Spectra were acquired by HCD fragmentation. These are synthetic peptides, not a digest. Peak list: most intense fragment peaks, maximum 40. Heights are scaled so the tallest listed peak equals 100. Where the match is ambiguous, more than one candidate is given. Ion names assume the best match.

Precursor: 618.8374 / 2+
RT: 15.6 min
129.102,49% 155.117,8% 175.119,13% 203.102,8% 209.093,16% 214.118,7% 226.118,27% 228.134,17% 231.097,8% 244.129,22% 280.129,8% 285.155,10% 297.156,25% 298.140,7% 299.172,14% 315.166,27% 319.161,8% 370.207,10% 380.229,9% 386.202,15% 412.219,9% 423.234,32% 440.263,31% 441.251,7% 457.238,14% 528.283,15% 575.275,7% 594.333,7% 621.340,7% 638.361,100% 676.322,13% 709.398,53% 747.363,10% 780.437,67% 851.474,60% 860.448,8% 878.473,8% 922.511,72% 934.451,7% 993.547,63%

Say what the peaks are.
y1 +R = 175.119; y4 +PPA = 440.263; y6 +PT = 638.361; y7 +A = 709.398; y8 +A = 780.437; y9 +A = 851.474; y10 +A = 922.511; y11 +A = 993.547; b2 +DK = 244.129; b3 +A = 315.166; b4 +A = 386.202; b5 +A = 457.238; b6 +A = 528.283; y4-17 = 423.234; y6-17 = 621.340; b2-18 = 226.118; b3-18 = 297.156; b3-17 = 298.140; int(AAA) = 214.118; int(AAAA) = 285.155

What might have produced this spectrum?
DKAAAAAPTPPAR [99%]

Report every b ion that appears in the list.
b2, b3, b4, b5 and b6.

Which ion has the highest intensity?
What appears at m/z 638.361 is y6, namely the last 6 residues (PTPPAR), charge 1+.

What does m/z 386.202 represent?
Assignment for m/z 386.202: b4, i.e. the first 4 residues (DKAA), charge 1+.